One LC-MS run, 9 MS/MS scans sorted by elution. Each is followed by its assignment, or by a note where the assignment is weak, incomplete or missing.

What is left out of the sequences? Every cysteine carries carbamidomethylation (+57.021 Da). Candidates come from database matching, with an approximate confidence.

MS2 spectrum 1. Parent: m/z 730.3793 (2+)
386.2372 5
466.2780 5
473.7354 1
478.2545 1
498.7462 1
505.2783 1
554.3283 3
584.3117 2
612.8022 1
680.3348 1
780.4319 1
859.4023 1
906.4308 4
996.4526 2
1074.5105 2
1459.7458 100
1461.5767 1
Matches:
1. ARPEPEPEPAPAAK | 0.60
Interpreted peaks:
m/z 386.2372: y4
m/z 554.3283: y6
m/z 612.8022: b12-H2O++
m/z 680.3348: b6
m/z 780.4319: y8
m/z 906.4308: b8
m/z 1074.5105: b10
m/z 1459.7458: precursor

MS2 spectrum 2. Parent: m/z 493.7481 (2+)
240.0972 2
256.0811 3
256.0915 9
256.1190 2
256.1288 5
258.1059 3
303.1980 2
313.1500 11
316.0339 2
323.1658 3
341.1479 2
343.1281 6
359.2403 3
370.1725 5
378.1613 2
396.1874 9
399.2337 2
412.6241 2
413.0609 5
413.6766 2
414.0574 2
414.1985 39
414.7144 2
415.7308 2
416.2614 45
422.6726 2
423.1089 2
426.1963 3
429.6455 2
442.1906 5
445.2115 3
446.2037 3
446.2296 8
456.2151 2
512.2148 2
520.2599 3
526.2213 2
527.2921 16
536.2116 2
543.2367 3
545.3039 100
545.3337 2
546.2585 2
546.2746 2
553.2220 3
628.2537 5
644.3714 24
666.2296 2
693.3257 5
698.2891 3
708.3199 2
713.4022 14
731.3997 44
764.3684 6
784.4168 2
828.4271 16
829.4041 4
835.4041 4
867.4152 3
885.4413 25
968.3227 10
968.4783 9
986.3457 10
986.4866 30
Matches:
1. TGD(-h2o)SVEGAIR | 0.75
2. TGDS(-h2o)VEGAIR | 0.10
Same sequence; the site is what is uncertain.
Interpreted peaks, assuming the first:
m/z 240.0972: internal-EGA-H2O
m/z 256.0915: b3
m/z 258.1059: internal-EGA
m/z 341.1479: internal-GD(-h2o)SV
m/z 343.1281: b4
m/z 359.2403: y3
m/z 399.2337: y4-NH3
m/z 414.1985: a5
m/z 414.7144: y8++
m/z 416.2614: y4
m/z 442.1906: b5
m/z 527.2921: y5-H2O
m/z 545.3039: y5
m/z 553.2220: b6-H2O
m/z 628.2537: b7
m/z 644.3714: y6
m/z 713.4022: y7-H2O
m/z 731.3997: y7
m/z 828.4271: y8
m/z 867.4152: y9-H2O
m/z 885.4413: y9
m/z 986.4866: precursor

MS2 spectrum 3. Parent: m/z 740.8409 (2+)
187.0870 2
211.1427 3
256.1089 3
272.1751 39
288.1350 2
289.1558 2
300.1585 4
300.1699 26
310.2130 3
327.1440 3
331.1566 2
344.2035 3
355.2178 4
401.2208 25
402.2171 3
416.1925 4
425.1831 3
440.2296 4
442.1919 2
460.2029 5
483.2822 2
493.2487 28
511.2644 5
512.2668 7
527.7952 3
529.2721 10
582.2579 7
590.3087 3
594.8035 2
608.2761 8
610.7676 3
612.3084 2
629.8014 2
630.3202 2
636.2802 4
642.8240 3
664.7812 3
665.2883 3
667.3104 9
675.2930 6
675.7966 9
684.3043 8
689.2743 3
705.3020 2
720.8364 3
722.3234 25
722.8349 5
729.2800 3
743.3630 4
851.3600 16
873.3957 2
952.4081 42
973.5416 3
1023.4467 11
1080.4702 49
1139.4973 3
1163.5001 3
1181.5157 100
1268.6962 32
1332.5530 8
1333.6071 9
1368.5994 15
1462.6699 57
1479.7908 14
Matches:
1. IWTGATENDGFNR | 0.99
Mods: none
Bonds covered: 9 of 12
Order not shown by the fragments: G10-R13
Interpreted peaks:
m/z 272.1751: a2
m/z 288.1350: internal-WT
m/z 300.1699: b2
m/z 401.2208: b3
m/z 416.1925: internal-WTGA
m/z 440.2296: b4-H2O
m/z 493.2487: y4
m/z 511.2644: b5-H2O
m/z 529.2721: b5
m/z 582.2579: y11-H2O++
m/z 608.2761: y5
m/z 612.3084: b6-H2O
m/z 630.3202: b6
m/z 675.2930: y12-H2O++
m/z 675.7966: y12-NH3++
m/z 684.3043: y12++
m/z 705.3020: y6-NH3
m/z 722.3234: y6
m/z 851.3600: y7
m/z 873.3957: b8
m/z 952.4081: y8
m/z 1023.4467: y9
m/z 1080.4702: y10
m/z 1163.5001: y11-H2O
m/z 1181.5157: y11

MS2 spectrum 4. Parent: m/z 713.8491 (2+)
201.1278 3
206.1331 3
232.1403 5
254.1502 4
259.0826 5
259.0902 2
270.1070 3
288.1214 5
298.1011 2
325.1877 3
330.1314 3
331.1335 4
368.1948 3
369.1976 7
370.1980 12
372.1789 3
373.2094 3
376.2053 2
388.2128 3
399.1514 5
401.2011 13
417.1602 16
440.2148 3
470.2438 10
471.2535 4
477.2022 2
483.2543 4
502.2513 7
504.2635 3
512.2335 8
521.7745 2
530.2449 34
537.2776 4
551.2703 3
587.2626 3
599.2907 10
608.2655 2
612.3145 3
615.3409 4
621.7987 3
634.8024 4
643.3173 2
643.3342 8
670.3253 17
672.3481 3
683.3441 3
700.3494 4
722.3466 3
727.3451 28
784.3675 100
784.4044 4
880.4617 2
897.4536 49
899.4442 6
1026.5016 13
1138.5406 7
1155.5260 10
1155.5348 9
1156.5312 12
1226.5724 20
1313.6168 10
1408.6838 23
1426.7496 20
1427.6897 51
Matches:
1. ISAEELGGAETHGR | 0.99
Mods: none
Bonds covered: 12 of 13
Order not shown by the fragments: G13-R14
Interpreted peaks:
m/z 232.1403: y2
m/z 254.1502: b3-H2O
m/z 259.0902: internal-EE
m/z 330.1314: internal-AEE
m/z 369.1976: y3
m/z 372.1789: internal-EEL
m/z 373.2094: a4
m/z 401.2011: b4
m/z 417.1602: internal-SAEE
m/z 470.2438: y4
m/z 502.2513: a5
m/z 512.2335: b5-H2O
m/z 530.2449: b5
m/z 599.2907: y5
m/z 643.3342: b6
m/z 670.3253: y6
m/z 700.3494: b7
m/z 727.3451: y7
m/z 784.3675: y8
m/z 897.4536: y9
m/z 1026.5016: y10
m/z 1155.5348: y11
m/z 1156.5312: y11 isotope
m/z 1226.5724: y12
m/z 1313.6168: y13

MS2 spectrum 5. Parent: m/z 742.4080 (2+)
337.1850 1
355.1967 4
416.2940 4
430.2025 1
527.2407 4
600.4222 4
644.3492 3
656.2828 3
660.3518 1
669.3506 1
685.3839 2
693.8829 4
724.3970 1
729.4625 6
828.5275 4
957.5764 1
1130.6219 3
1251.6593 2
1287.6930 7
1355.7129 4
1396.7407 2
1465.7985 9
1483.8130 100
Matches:
1. PVGTGDEVEAIIRK | 0.99
Mods: none
Bonds covered: 9 of 13
Order not shown by the fragments: G3-T4, G5-D6, A10-I11, I12-R13
Interpreted peaks:
m/z 337.1850: b4-H2O
m/z 355.1967: b4
m/z 416.2940: y3
m/z 527.2407: b6
m/z 600.4222: y5
m/z 644.3492: y12++
m/z 656.2828: b7
m/z 660.3518: b13-H2O++
m/z 669.3506: b13++
m/z 693.8829: y13++
m/z 729.4625: y6
m/z 828.5275: y7
m/z 957.5764: y8
m/z 1287.6930: y12
m/z 1483.8130: precursor

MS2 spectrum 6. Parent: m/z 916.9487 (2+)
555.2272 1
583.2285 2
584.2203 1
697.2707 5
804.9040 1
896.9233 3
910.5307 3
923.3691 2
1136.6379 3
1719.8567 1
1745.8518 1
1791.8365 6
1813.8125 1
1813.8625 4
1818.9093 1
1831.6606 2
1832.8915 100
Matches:
1. SHN(deam)GWNPEPLPESVLR | 0.85
Mods: deamidation on N3
Bonds covered: 5 of 15
Order not shown by the fragments: N3-W5, P7-E8, P9-R16
Interpreted peaks:
m/z 583.2285: b5
m/z 697.2707: b6
m/z 804.9040: y14++
m/z 910.5307: y8
m/z 923.3691: b8
m/z 1136.6379: y10
m/z 1745.8518: y15
m/z 1832.8915: precursor

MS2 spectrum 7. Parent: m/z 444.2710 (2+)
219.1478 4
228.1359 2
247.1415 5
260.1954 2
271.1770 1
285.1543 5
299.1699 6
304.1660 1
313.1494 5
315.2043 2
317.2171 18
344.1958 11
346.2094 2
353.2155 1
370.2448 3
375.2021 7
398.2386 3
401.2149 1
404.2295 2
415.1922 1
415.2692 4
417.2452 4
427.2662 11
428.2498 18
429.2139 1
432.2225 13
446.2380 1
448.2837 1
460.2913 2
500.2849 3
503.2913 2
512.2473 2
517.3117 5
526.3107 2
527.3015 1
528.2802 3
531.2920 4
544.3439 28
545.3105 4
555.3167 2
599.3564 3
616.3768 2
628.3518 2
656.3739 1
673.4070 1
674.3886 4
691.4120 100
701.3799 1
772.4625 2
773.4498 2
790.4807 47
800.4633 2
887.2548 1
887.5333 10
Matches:
1. PVFVQGLK | 0.99
Mods: none
Bonds covered: 5 of 7
Order not shown by the fragments: V4-Q5, L7-K8
Interpreted peaks:
m/z 219.1478: internal-VF-CO
m/z 228.1359: internal-VQ
m/z 247.1415: internal-VF
m/z 260.1954: y2
m/z 285.1543: internal-VQG
m/z 299.1699: internal-QGL
m/z 317.2171: y3
m/z 344.1958: b3
m/z 346.2094: y6++
m/z 375.2021: internal-FVQ
m/z 398.2386: internal-VQGL
m/z 427.2662: y4-H2O
m/z 428.2498: y4-NH3
m/z 432.2225: internal-FVQG
m/z 544.3439: y5
m/z 674.3886: y6-NH3
m/z 691.4120: y6
m/z 773.4498: y7-NH3
m/z 790.4807: y7
m/z 887.5333: precursor

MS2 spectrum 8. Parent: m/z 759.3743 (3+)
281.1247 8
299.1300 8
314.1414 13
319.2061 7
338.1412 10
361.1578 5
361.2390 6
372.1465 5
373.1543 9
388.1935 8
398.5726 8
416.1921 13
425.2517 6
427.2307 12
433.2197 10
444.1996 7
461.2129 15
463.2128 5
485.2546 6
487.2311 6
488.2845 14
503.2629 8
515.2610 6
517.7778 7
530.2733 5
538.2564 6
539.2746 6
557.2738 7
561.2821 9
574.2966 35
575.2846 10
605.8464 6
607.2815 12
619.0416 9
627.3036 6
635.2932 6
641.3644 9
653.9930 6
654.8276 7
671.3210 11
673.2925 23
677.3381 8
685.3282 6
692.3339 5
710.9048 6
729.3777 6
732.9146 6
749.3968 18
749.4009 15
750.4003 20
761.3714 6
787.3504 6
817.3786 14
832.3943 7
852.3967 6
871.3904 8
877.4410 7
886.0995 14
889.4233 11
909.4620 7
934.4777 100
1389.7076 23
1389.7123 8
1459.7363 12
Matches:
1. GANAFLN(deam)GAAPGGSGVGGAFNLMPK | 0.80
Interpreted peaks:
m/z 314.1414: b4
m/z 433.2197: a5
m/z 461.2129: b5
m/z 488.2845: y4
m/z 557.2738: b6-NH3
m/z 574.2966: b6
m/z 671.3210: b7-H2O
m/z 749.4009: y6
m/z 817.3786: b9
m/z 871.3904: b10-NH3
m/z 934.4777: y9
m/z 1459.7363: y16

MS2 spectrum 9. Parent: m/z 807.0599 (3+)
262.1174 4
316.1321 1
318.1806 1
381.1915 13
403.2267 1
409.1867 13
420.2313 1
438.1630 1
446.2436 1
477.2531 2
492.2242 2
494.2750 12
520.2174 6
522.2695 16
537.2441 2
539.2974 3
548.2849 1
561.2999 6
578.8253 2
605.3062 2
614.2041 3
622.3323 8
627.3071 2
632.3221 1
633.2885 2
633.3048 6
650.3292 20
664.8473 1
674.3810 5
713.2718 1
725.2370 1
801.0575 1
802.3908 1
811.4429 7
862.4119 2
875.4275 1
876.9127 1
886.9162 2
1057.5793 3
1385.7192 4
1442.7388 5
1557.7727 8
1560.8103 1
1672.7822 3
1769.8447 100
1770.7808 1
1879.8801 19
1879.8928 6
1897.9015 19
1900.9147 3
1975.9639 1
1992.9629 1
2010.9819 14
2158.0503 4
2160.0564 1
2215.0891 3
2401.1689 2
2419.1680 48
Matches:
1. GFGFIQPDN(deam)GGGDVFVHISAVER | 0.99
Mods: deamidation on N9
Bonds covered: 16 of 22
Order not shown by the fragments: G1-F2, G12-D13, F15-V16, S19-A20, V21-R23
Interpreted peaks:
m/z 262.1174: b3
m/z 318.1806: internal-GFI
m/z 381.1915: a4
m/z 403.2267: y3
m/z 409.1867: b4
m/z 494.2750: a5
m/z 522.2695: b5
m/z 561.2999: y5
m/z 578.8253: y10++
m/z 622.3323: a6
m/z 632.3221: b6-H2O
m/z 633.3048: b6-NH3
m/z 650.3292: b6
m/z 664.8473: y12++
m/z 674.3810: y6
m/z 801.0575: precursor-H2O+++
m/z 811.4429: y7
m/z 862.4119: b8
m/z 876.9127: y17-NH3++
m/z 1057.5793: y9
m/z 1385.7192: y13
m/z 1442.7388: y14
m/z 1557.7727: y15
m/z 1672.7822: y16
m/z 1769.8447: y17
m/z 1879.8928: y18-H2O
m/z 1897.9015: y18
m/z 1992.9629: y19-H2O
m/z 2010.9819: y19
m/z 2158.0503: y20
m/z 2215.0891: y21
m/z 2419.1680: precursor

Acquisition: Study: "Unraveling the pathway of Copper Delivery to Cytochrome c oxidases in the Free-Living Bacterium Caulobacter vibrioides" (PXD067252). Species sampled: Caulobacter vibrioides NA1000. Experimental condition: strain: NA1000; material: whole cells. For digestion, trypsin was used. Acquisition was done on timsTOF Pro.